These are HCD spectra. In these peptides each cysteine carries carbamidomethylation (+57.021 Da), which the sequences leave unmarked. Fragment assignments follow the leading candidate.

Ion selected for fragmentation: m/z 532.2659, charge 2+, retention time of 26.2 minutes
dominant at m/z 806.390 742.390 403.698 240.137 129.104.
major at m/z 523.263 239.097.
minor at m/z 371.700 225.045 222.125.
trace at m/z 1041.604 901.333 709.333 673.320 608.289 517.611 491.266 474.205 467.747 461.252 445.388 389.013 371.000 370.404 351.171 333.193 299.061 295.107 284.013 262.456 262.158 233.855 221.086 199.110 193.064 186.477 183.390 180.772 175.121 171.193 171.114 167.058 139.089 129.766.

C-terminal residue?
Arginine (R)

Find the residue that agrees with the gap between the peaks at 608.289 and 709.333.
Here the gap is 101.044, a match for threonine (T) with its residue mass of 101.048.

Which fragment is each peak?
  806.390 y7
  742.390 y7-CH4SO
  403.698 y7^2+
  240.137 b2-H2O
  523.263 p-H2O^2+
  371.700 y7-CH4SO^2+
  222.125 y4-H2O^2+
  709.333 y6
  467.747 y8^2+
  608.289 y5
  461.252 y4
  474.205 internal PTM[Oxidation]Q
  333.193 y3
  175.121 y1
  199.110 internal PT
  171.114 internal PT-CO

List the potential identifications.
EKPTM[Oxidation]QASR - 0.99

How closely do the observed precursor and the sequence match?
With a calculated m/z of 532.2637, the error comes to +4.2 ppm.

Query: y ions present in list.
y1, y3, y4, y5, y6, y7 and y8.

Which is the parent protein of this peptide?
Ras-related protein Rab-31 (RAB31, Q13636), residues 184 to 192.

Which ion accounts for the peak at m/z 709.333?
m/z 709.333 represents y6, namely the last 6 residues (TMQASR), charge 1+.